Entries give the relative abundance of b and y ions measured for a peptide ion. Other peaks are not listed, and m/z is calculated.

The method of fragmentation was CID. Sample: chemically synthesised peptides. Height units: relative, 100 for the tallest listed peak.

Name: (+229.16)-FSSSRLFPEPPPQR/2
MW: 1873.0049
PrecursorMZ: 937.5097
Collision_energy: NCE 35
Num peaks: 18
400.230 4 y3
497.283 4 y4
576.324 4 b8^2
594.336 96 y5
640.845 2 b9^2
689.372 2 b10^2
737.898 2 b11^2
794.436 4 b5
820.431 6 y7
850.454 6 b13^2
907.520 24 b6
967.500 2 y8
1054.588 7 b7
1080.584 4 y9
1151.641 4 b8
1236.685 2 y10
1280.684 100 b9
1699.901 4 b13

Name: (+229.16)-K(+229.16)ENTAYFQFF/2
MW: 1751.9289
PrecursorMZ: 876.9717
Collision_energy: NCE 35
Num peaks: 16
313.155 2 y2
441.213 1 y3
501.803 15 b5^2
587.428 3 b1
588.282 2 y4
656.869 39 b7^2
716.471 4 b2
720.898 100 b8^2
794.432 87 b9^2
830.514 3 b3
931.561 3 b4
1002.598 10 b5
1165.662 16 b6
1166.515 10 y9
1312.730 13 b7
1440.789 3 b8

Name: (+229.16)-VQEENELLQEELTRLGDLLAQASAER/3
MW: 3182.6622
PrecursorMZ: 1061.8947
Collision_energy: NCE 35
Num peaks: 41
329.239 4 b1
457.297 5 b2
462.231 1 y4
479.769 1 y9^2
533.268 1 y5
586.340 8 b3
661.326 1 y6
715.382 8 b4
732.363 5 y7
807.452 11 y15^2
829.425 4 b5
845.448 4 y8
871.973 6 y16^2
936.495 3 y17^2
958.532 100 y9
971.010 16 b14^2
1000.524 3 y18^2
1027.552 4 b15^2
1071.552 10 b7
1073.559 4 y10
1113.608 70 y20^2
1130.580 9 y11
1170.118 4 b18^2
1178.129 3 y21^2
1184.636 10 b8
1226.660 15 b19^2
1235.151 11 y22^2
1243.664 9 y12
1262.179 9 b20^2
1299.672 8 y23^2
1312.695 6 b9
1326.208 10 b21^2
1361.727 3 b22^2
1364.193 9 y24^2
1405.243 3 b23^2
1428.223 18 y25^2
1440.761 5 b24^2
1441.737 8 b10
1505.283 29 b25^2
1570.780 5 b11
1683.864 3 b12

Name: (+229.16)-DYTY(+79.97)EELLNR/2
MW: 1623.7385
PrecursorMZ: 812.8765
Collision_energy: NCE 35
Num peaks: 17
289.162 2 y2
345.197 13 b1
402.246 4 y3
508.260 4 b2
515.330 12 y4
609.308 3 b3
644.373 7 y5
773.415 100 y6
852.338 2 b4
981.380 7 b5
1016.445 2 y7
1110.423 14 b6
1117.493 6 y8
1223.507 10 b7
1280.556 13 y9
1336.591 6 b8
1450.634 6 b9

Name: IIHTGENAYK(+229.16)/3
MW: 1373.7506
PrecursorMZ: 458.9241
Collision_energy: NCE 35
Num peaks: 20
261.655 2 b5^2
270.173 32 y2^2
305.692 5 y3^2
362.713 7 y4^2
364.234 3 b3
376.276 100 y1
383.198 9 b7^2
418.717 49 b8^2
427.234 5 y5^2
500.248 47 b9^2
506.269 2 y7^2
522.303 2 b5
539.339 82 y2
574.799 2 y8^2
610.376 7 y3
631.341 2 y9^2
651.346 5 b6
724.419 3 y4
765.389 7 b7
836.426 28 b8

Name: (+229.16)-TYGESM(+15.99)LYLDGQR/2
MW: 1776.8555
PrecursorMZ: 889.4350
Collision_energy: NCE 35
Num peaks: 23
303.178 2 y2
331.218 7 b1
360.199 100 y3
376.190 4 y6^2
475.226 6 y4
494.281 8 b2
551.303 4 b3
588.310 6 y5
680.345 26 b4
751.373 9 y6
767.377 7 b5
864.457 6 y7
914.413 6 b6
1011.493 3 y8
1027.497 9 b7
1098.525 16 y9
1190.560 11 b8
1227.567 1 y10
1284.589 7 y11
1303.644 8 b9
1418.671 85 b10
1447.652 11 y12
1603.751 6 b12

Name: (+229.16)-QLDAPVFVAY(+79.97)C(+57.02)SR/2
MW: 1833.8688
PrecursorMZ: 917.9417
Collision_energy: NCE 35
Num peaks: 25
358.229 17 b1
422.182 2 y3
471.313 11 b2
491.696 2 y7^2
586.340 100 b3
589.757 1 y9^2
625.275 1 y10^2
657.377 31 b4
665.211 4 y4
682.789 1 y11^2
736.248 10 y5
754.430 4 b5
835.317 11 y6
853.498 14 b6
982.385 13 y7
1000.567 8 b7
1081.454 6 y8
1099.635 13 b8
1170.672 10 b9
1178.506 28 y9
1249.544 60 y10
1364.570 8 y11
1413.702 1 b10
1477.655 6 y12
1660.764 2 b12

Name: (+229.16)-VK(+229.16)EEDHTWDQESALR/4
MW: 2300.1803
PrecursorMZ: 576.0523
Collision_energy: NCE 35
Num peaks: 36
175.119 4 y1
288.203 7 y2
329.239 1 b1
343.752 5 b2^2
352.190 3 y6^2
359.240 4 y3
399.561 17 b6^3
408.273 7 b3^2
409.704 1 y7^2
433.243 44 b7^3
446.272 31 y4
472.794 24 b4^2
495.270 23 b8^3
502.743 5 y8^2
530.308 61 b5^2
533.612 100 b9^3
539.238 11 y13^3
553.267 19 y9^2
598.837 43 b6^2
619.312 33 b11^3
621.797 4 y10^2
648.323 8 b12^3
649.361 21 b7^2
658.324 3 y14^3
672.002 5 b13^3
679.310 11 y11^2
686.497 9 b2
703.373 37 y6
709.697 4 b14^3
743.831 1 y12^2
799.914 7 b9^2
818.400 43 y7
863.944 1 b10^2
1004.480 13 y8
1007.500 1 b13^2
1105.527 3 y9

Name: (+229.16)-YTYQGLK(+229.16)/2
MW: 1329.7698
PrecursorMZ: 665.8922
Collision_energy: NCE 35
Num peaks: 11
376.276 52 y1
393.234 47 b1
489.360 12 y2
494.281 36 b2
546.381 73 y3
674.440 25 y4
785.403 44 b4
837.503 47 y5
842.425 24 b5
938.551 100 y6
955.509 41 b6